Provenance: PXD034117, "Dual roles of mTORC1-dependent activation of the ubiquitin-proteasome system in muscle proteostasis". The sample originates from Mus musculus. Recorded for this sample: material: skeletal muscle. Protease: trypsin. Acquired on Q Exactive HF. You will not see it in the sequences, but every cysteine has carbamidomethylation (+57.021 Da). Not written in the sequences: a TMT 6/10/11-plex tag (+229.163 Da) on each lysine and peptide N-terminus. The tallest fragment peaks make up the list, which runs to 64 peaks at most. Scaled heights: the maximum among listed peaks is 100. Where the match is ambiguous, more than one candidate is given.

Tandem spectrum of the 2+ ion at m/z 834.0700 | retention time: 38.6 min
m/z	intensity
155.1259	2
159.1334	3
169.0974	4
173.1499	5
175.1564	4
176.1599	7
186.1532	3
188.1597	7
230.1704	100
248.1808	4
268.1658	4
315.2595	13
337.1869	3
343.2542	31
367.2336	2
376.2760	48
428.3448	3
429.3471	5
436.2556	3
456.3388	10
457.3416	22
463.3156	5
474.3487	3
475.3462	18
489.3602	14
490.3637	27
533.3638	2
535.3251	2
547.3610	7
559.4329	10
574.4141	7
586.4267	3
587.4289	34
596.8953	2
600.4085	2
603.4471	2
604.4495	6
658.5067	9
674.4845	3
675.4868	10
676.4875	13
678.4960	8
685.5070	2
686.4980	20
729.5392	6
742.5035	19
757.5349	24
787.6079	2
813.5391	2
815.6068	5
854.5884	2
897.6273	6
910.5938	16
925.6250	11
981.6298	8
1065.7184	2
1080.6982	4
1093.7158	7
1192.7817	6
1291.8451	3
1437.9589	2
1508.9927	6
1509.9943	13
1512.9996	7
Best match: KVAPAPAVVK (0.99)
Mods: only the fixed ones; Molecular formula: C70[13C]12H142N15[15N]3O17; Precursor mass error: +8.4 ppm; Share of listed intensity explained: 61%; Cleavages seen: 8 of 9; From protein: Large ribosomal subunit protein eL8 (Rpl7a, P12970); Residues: 11-20; Order not fixed by the main ion series: P6-A7
Interpreted peaks:
* 169.0974 = int(AP)
* 230.1704 = intact tag
* 268.1658 = int(VAP)
* 337.1869 = int(APAP)
* 367.2336 = int(PAVV)
* 376.2760 = y1
* 436.2556 = int(PAPAV)
* 463.3156 = b5^2+
* 475.3462 = y2
* 535.3251 = int(PAPAVV)
* 547.3610 = b7^2+
* 559.4329 = a1
* 574.4141 = y3
* 587.4289 = b1
* 596.8953 = b8^2+
* 658.5067 = a2
* 686.4980 = b2
* 729.5392 = a3
* 742.5035 = y5
* 757.5349 = b3
* 813.5391 = y6
* 854.5884 = b4
* 897.6273 = a5
* 910.5938 = y7
* 925.6250 = b5
* 981.6298 = y8
* 1065.7184 = a7
* 1080.6982 = y9
* 1093.7158 = b7
* 1192.7817 = b8
* 1291.8451 = b9